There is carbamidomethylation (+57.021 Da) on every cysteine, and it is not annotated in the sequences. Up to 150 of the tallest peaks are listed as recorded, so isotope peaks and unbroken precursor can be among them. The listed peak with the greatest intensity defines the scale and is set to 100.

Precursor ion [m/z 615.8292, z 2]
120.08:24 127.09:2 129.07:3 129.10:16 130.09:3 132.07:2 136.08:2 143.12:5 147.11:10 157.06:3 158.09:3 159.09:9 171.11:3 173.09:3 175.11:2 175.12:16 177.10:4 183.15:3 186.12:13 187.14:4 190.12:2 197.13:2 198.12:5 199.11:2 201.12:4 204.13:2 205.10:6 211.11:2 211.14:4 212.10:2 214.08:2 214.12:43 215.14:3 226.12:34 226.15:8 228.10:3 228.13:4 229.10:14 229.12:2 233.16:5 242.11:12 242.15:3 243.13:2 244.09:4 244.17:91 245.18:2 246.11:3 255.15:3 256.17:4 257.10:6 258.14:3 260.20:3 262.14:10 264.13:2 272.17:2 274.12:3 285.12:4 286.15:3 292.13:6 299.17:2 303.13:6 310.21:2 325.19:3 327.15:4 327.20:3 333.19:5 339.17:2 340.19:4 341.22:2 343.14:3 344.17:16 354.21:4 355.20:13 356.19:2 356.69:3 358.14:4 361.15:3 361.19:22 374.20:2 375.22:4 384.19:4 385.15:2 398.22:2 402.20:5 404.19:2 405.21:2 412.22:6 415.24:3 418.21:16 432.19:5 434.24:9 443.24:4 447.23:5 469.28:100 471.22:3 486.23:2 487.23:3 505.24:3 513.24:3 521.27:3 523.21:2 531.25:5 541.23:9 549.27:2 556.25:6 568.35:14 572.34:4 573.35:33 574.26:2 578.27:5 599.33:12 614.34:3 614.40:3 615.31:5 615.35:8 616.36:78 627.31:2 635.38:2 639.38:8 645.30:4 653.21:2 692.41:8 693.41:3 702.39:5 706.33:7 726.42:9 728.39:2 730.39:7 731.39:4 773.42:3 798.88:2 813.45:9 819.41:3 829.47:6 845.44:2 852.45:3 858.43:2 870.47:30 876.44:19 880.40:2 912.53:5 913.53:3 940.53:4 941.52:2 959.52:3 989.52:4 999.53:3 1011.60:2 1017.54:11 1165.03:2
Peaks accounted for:
147.11	y1
244.17	y2
469.28	y4
568.35	y5
639.38	y6
726.42	y7
813.45	y8
870.47	y9
1017.54	y10
214.12	b2
361.19	b3
418.21	b4
505.24	b5
129.10	y1-H2O
130.09	y1-NH3
226.15	y2-H2O
354.21	y3-H2O
355.20	y3-NH3
398.22	y8-H2O 2+
852.45	y9-H2O
999.53	y10-H2O
487.23	b5-H2O
574.26	b6-H2O
645.30	b7-H2O
186.12	a2
333.19	a3
143.12	int AV-CO
171.11	int AV
177.10	int FG-CO
197.13	int VP
198.12	int PQ-CO
205.10	int FG
226.12	int PQ
228.10	int SSA-H2O
246.11	int SSA
258.14	int SAV
274.12	int FGS-H2O
292.13	int FGS
303.13	int GSSA
325.19	int VPQ
405.21	int IFGS
120.08	imm(F)
Proposed peptides:
- [+43.0058]-GIFGSSAVPQPK (0.99)
PTMs: carbamylation on the N-terminus
Calculated monoisotopic mass: 1229.6404 Da
Precursor error: +2.8 ppm
Intensity explained: 50%
Source protein: Lysine-specific histone demethylase 1A (KDM1A, O60341)
Location: 733-744
Observed mass: 1229.644 Da
Order not fixed by the main ion series: G1-I2, P9-Q10

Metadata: Derived from Homo sapiens. The sample: clinical group: histologically normal; time: adult; material: monocytes; extract: basic reversed-phase peptide fractionation; method: basic reversed-phase fractionation, LTQ Orbitrap Elite; fraction: 26. Enzyme: trypsin. MS2 fragmentation method: HCD.